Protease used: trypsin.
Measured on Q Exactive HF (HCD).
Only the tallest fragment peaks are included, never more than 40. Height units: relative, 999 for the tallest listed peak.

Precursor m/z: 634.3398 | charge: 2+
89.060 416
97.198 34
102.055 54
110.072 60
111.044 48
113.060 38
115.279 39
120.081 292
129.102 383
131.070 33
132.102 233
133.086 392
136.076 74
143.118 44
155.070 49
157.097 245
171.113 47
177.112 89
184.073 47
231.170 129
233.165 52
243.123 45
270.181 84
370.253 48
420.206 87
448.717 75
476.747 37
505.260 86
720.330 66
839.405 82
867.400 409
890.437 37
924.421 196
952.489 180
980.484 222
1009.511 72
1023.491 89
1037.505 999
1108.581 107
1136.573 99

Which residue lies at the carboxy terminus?
L/I, leucine or isoleucine.

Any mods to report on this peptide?
Modifications to report: none.

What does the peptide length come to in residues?
Length: 11 residues.

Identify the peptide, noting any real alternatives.
GIDRDYFIGVL
Conf.: very high

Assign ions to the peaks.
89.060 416 none
97.198 34 none
102.055 54 none
110.072 60 none
111.044 48 none
113.060 38 none
115.279 39 none
120.081 292 immonium F
129.102 383 internal GV-CO
131.070 33 none
132.102 233 y1
133.086 392 none
136.076 74 immonium Y
143.118 44 a2
155.070 49 none
157.097 245 internal GV
171.113 47 b2
177.112 89 none
184.073 47 none
231.170 129 y2
233.165 52 none
243.123 45 none
270.181 84 y3-H2O
370.253 48 none
420.206 87 none
448.717 75 none
476.747 37 none
505.260 86 none
720.330 66 b6
839.405 82 a7
867.400 409 b7
890.437 37 none
924.421 196 none
952.489 180 a8
980.484 222 b8
1009.511 72 a9
1023.491 89 none
1037.505 999 b9
1108.581 107 a10
1136.573 99 b10

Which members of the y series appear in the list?
y1 and y2.

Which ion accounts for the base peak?
m/z 1037.505 is b9: the first 9 residues (GIDRDYFIG), charge 1+.

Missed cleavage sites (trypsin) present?
Number missed: 1, directly after R4.

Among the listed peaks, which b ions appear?
b2, b6, b7, b8, b9 and b10.